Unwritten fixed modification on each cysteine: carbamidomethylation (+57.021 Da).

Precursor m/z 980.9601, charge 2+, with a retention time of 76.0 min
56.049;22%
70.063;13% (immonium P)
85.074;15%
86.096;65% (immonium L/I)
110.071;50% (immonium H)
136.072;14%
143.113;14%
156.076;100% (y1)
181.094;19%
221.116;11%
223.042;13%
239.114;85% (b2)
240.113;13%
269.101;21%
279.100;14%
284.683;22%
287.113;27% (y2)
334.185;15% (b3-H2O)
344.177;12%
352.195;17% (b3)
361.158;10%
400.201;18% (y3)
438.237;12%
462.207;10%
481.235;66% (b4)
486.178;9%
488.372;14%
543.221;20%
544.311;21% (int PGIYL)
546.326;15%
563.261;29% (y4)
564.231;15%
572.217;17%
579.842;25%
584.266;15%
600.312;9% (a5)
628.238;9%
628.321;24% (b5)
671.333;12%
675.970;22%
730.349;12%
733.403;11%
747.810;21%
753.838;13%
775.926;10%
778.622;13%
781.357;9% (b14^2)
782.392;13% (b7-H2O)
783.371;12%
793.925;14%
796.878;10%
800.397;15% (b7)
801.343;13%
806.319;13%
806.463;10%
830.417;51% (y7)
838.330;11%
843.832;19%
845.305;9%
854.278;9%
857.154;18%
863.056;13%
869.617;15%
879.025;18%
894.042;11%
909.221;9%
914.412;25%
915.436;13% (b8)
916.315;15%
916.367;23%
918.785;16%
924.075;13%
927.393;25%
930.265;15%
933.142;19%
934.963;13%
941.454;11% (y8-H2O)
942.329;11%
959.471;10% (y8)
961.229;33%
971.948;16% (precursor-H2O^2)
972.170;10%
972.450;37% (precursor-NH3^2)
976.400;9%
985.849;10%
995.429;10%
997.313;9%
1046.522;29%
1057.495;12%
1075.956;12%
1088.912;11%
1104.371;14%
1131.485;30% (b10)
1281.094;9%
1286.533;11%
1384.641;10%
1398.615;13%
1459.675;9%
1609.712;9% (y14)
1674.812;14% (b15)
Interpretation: HTIEFTADSEPGIYLMH
P(correct): 99%
Close rivals: none found
Modified residues: none | Mass error: +1.0 ppm | Intensity explained: 42% | Bonds covered: 12 of 16 | Order taken from the database: H1-T2, T6-A7, P11-I13

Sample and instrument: Material from Haloferax mediterranei ATCC 33500 was analysed. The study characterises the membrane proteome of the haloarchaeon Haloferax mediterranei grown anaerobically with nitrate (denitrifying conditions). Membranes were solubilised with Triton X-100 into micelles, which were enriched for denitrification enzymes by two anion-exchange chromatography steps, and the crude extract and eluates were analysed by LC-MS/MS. Sample conditions: strain: R-4 (ATCC 33500); material: membrane fraction (detergent micelles); genotype: wild type; treatment: anaerobic with 50 mM nitrate (denitrifying); time: 6 days anaerobic incubation; medium: 20% salt water with 0.5% yeast extract; extract: Triton X-100 solubilised membrane proteins; method: reversed-phase peptide LC, positive ESI QTOF, Auto MS/MS. Protease used: trypsin. Precursors were fragmented using CID.